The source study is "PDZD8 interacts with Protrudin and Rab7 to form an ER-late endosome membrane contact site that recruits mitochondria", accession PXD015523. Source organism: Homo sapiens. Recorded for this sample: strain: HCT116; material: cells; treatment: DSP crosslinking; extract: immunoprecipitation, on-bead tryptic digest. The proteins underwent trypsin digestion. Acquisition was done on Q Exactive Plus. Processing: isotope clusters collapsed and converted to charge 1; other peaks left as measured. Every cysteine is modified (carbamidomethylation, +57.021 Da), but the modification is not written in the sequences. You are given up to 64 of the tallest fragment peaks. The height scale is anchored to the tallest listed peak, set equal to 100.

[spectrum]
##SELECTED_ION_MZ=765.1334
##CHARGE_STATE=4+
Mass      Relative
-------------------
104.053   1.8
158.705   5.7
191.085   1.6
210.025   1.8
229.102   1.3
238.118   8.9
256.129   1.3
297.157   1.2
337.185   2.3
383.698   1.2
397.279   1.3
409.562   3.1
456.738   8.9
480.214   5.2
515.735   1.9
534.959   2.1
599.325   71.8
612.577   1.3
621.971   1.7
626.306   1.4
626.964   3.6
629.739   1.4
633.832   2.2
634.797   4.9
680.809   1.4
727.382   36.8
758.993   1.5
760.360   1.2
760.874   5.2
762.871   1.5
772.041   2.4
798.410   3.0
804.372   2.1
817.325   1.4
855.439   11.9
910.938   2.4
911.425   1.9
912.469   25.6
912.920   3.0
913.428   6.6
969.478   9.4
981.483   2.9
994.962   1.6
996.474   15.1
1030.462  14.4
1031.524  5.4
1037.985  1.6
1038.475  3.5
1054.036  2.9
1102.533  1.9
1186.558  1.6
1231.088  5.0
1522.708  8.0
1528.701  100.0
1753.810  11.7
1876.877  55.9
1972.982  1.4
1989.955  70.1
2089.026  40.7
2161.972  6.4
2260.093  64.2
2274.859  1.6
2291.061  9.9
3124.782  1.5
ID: DGGAEAPRESRPAEVPAEGLVNGAGAPGGGGVR (strong, 90%)
Modifications: none
Formula: C126H205N43O46
Monoisotopic mass: 3056.5024 Da
Intensity explained: 56%
Backbone bonds with an ion: 9 of 32
Source protein: EH domain-binding protein 1-like protein 1 (EHBP1L1, Q8N3D4)
Organism: Homo sapiens
Order not shown by the fragments: G2-V15, P16-G19, G25-A26, P27-R33
Assigned peaks: 599.325 = y7; 1989.955 = b20; 2260.093 = b23; 1876.877 = b19; 2089.026 = b21; 727.382 = y9; 855.439 = y11; 969.478 = y12; 1522.708 = b15; 760.874 = parent-17^4; 798.410 = y10; 981.483 = y32^3; 626.306 = b19^3; 297.157 = AGAP internal